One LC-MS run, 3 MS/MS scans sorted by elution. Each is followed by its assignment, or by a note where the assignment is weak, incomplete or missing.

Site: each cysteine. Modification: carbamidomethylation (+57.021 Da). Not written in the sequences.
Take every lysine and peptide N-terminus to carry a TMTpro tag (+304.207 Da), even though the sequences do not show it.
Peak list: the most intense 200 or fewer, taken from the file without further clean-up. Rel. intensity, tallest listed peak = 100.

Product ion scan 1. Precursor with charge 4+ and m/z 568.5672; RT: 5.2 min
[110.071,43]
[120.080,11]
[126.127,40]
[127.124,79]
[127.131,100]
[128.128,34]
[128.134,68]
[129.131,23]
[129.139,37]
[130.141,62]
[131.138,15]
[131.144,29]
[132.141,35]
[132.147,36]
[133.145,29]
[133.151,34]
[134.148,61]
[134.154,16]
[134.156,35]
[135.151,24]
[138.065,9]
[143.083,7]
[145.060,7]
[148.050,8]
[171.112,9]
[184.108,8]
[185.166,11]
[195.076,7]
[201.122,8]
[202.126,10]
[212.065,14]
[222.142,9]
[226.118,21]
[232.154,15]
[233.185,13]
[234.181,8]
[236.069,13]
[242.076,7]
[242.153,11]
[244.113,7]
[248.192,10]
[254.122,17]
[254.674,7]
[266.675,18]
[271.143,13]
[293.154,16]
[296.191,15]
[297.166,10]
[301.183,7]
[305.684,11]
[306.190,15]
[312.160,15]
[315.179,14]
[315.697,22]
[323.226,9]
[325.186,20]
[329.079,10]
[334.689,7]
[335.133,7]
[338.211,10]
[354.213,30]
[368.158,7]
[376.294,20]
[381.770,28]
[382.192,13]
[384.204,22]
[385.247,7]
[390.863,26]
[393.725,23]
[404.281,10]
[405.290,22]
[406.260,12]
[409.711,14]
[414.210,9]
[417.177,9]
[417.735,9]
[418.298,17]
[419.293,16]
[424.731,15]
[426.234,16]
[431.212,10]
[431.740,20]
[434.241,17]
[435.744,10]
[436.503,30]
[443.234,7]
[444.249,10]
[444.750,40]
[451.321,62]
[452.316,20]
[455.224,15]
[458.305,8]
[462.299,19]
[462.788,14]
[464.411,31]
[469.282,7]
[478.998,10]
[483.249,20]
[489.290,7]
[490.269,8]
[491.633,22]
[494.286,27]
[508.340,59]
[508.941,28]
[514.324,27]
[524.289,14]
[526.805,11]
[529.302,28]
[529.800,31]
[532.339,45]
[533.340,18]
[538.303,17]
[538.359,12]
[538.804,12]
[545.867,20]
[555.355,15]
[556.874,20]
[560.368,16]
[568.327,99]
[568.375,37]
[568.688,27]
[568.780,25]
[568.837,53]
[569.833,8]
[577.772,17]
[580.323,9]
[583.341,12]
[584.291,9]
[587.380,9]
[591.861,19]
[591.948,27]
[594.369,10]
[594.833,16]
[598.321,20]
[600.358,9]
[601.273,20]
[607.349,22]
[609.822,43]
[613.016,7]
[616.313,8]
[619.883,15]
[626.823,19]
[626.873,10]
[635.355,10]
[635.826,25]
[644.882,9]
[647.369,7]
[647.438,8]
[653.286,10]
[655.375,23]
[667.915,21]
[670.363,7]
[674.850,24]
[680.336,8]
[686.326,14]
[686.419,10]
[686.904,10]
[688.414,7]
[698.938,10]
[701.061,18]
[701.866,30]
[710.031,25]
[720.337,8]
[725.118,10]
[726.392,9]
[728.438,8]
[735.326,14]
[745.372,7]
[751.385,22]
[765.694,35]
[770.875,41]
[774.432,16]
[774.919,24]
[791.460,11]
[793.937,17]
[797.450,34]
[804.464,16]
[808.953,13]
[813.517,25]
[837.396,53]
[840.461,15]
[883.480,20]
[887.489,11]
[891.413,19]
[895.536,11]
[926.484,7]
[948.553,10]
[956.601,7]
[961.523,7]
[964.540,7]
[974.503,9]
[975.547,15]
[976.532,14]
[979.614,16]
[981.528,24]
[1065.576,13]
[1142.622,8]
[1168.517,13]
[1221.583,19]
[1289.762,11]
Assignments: 451.321 (y1 +K); 508.340 (y2 +G); 254.674 (y2^2); 334.689 (y3^2 +C); 598.321 (y9^2); 404.281 (b1 +V); 532.339 (b2 +Q); 804.464 (b5 +SGQ); 455.224 (y6-17^2); 483.249 (y7-18^2); 514.324 (b2-18); 887.489 (b6-18); 376.294 (a1); 126.127 (tag reporter); 127.124 (tag reporter); 127.131 (tag reporter); 128.128 (tag reporter); 128.134 (tag reporter); 129.131 (tag reporter); 129.139 (tag reporter); 130.141 (tag reporter); 131.138 (tag reporter); 131.144 (tag reporter); 132.141 (tag reporter); 132.147 (tag reporter); 133.145 (tag reporter); 133.151 (tag reporter); 134.148 (tag reporter); 134.154 (tag reporter); 134.156 (tag reporter); 135.151 (tag reporter); 533.340 (b2 isotope)
Possible sequences:
1. VQSGQTVALVGNSGCGK isolated at M+1 (confidence 0.40)
2. anything else (confidence 0.60)

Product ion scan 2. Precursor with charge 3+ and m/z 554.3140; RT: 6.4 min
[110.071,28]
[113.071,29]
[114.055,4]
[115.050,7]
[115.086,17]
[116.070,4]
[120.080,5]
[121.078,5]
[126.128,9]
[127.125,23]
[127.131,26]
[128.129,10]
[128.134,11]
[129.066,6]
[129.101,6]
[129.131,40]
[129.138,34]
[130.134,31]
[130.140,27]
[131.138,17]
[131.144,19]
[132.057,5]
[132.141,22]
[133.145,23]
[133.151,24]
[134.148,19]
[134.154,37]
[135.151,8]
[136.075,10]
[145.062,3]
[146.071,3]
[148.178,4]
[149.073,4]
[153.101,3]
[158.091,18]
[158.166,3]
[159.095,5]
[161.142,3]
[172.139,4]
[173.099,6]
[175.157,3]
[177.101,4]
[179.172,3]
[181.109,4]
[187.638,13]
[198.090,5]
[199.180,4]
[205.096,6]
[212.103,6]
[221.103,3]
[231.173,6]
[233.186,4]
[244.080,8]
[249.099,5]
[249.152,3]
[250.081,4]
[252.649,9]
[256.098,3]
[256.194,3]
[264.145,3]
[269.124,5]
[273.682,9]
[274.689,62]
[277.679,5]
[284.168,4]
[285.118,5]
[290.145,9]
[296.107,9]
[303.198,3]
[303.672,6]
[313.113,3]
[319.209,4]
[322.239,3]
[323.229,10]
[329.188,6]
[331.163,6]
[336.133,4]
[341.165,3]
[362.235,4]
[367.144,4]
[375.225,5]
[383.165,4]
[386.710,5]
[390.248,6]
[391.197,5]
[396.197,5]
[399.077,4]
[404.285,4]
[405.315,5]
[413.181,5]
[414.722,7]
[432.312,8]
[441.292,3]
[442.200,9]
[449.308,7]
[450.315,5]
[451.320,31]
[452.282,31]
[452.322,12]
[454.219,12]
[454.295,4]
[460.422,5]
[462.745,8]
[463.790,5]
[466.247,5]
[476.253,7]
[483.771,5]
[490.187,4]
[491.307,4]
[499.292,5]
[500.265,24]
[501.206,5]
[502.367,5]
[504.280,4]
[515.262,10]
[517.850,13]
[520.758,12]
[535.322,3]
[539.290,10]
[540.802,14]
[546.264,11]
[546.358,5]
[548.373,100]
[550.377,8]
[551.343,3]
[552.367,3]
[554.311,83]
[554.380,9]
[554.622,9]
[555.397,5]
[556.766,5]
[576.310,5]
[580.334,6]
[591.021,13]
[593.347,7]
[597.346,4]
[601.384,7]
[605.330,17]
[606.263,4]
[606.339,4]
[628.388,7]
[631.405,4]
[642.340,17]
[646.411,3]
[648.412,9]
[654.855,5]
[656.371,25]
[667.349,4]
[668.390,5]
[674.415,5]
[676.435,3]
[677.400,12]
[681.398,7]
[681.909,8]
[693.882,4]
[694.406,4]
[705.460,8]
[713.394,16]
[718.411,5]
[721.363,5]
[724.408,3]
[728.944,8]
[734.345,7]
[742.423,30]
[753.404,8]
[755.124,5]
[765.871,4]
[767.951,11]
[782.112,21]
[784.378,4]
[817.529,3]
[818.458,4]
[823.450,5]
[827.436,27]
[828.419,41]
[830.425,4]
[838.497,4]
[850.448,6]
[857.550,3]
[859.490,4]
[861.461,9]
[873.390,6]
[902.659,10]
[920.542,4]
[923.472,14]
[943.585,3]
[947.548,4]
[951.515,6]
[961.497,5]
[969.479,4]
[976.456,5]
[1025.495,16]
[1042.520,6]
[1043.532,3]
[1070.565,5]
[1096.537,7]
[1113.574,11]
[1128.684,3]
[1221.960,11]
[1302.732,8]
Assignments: 451.320 (y1 +K); 548.373 (y2 +P); 274.689 (y2^2); 676.435 (y4 +GA); 605.330 (y9^2); 452.282 (b1 +F); 656.371 (b3 +FG); 713.394 (b4 +G); 828.419 (b5 +D); 1042.520 (b7 +R[Deamidated]G); 1113.574 (b8 +A); 1025.495 (b7-17); 1096.537 (b8-17); 554.311 (precursor^3); 120.080 (Imm-F); 126.128 (tag reporter); 127.125 (tag reporter); 127.131 (tag reporter); 128.129 (tag reporter); 128.134 (tag reporter); 129.131 (tag reporter); 129.138 (tag reporter); 130.134 (tag reporter); 130.140 (tag reporter); 131.138 (tag reporter); 131.144 (tag reporter); 132.141 (tag reporter); 133.145 (tag reporter); 133.151 (tag reporter); 134.148 (tag reporter); 134.154 (tag reporter); 135.151 (tag reporter); 452.322 (y1 isotope); 1043.532 (b7 isotope)
Possible sequences:
1. FFGGDR[Deamidated]GAPK (confidence 0.85)
2. anything else (confidence 0.15)

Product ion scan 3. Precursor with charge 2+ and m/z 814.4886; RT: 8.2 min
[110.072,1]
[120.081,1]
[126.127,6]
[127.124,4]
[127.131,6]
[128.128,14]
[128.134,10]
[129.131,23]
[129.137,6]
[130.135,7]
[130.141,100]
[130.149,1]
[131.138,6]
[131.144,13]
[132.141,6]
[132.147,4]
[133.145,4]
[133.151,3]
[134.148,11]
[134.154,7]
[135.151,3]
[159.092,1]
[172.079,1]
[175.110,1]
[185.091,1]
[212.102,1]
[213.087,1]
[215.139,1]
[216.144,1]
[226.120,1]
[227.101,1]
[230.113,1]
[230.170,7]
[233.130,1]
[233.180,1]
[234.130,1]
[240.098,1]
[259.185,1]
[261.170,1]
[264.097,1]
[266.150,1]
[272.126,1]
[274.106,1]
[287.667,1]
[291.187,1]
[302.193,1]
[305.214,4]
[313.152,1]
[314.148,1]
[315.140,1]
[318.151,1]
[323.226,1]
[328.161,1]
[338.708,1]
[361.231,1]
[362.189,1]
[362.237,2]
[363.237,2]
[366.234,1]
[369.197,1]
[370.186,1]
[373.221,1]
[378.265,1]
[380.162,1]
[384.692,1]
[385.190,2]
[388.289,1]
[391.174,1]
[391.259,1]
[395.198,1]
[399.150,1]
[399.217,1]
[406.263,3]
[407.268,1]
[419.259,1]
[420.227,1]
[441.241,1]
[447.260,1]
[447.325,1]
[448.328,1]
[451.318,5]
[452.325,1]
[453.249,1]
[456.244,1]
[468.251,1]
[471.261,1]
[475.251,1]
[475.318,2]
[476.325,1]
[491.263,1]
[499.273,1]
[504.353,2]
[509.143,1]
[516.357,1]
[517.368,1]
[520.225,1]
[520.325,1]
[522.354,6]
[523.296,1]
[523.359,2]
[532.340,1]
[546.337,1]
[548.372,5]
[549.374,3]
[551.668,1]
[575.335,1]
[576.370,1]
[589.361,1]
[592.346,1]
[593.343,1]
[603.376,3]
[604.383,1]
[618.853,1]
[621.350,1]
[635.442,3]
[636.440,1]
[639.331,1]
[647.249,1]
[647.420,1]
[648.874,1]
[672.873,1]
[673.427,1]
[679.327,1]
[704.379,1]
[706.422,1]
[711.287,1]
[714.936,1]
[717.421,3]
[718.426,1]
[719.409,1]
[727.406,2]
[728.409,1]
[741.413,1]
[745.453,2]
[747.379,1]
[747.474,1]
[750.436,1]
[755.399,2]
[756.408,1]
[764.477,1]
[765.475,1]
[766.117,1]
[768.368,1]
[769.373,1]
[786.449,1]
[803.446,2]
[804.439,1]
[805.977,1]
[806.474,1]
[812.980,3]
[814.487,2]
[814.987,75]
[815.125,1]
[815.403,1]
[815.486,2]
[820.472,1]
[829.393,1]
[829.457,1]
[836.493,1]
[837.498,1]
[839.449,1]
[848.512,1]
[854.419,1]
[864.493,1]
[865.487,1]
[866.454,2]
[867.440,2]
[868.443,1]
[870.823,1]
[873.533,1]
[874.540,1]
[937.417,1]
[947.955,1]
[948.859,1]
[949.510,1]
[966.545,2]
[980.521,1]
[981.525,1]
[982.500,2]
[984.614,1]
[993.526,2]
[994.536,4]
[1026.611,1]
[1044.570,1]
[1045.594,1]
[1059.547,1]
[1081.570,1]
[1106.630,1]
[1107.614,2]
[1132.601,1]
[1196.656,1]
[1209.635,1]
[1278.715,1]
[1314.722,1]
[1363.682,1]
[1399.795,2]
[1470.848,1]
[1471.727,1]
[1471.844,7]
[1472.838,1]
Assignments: 451.318 (y1 +K); 522.354 (y2 +A); 635.442 (y3 +I); 764.477 (y4 +E); 362.237 (b1 +G); 475.318 (b2 +L); 603.376 (b3 +Q); 717.421 (b4 +N); 864.493 (b5 +F); 993.526 (b6 +E); 1106.630 (b7 +I); 447.325 (a2); 836.493 (a5); 805.977 (precursor-17^2); 814.487 (precursor^2); 120.081 (Imm-F); 305.214 (cleaved tag); 126.127 (tag reporter); 127.124 (tag reporter); 127.131 (tag reporter); 128.128 (tag reporter); 128.134 (tag reporter); 129.131 (tag reporter); 129.137 (tag reporter); 130.135 (tag reporter); 130.141 (tag reporter); 130.149 (tag reporter); 131.138 (tag reporter); 131.144 (tag reporter); 132.141 (tag reporter); 132.147 (tag reporter); 133.145 (tag reporter); 133.151 (tag reporter); 134.148 (tag reporter); 134.154 (tag reporter); 135.151 (tag reporter); 448.328 (a2 isotope); 452.325 (y1 isotope); 476.325 (b2 isotope); 523.359 (y2 isotope); 604.383 (b3 isotope); 636.440 (y3 isotope); 718.426 (b4 isotope); 806.474 (precursor-17^2 isotope); 837.498 (a5 isotope)
Possible sequences:
1. GLQNFEIAK (confidence 0.99)

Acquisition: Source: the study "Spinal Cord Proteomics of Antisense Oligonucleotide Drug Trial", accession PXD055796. Taxonomy: Homo sapiens. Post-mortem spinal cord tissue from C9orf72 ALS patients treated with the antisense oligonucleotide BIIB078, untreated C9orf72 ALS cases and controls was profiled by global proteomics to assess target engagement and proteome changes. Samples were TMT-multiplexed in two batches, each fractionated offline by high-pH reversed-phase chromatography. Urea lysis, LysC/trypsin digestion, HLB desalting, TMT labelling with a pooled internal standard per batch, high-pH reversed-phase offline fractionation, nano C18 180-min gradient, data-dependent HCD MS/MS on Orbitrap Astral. Recorded for this sample: run type: fraction series; material: spinal cord tissue; extract: high-pH reversed-phase peptide fraction; fraction: 05. The protein sample was treated with trypsin for digestion. The mass spectrometer used was Orbitrap Astral, with HCD as the fragmentation method.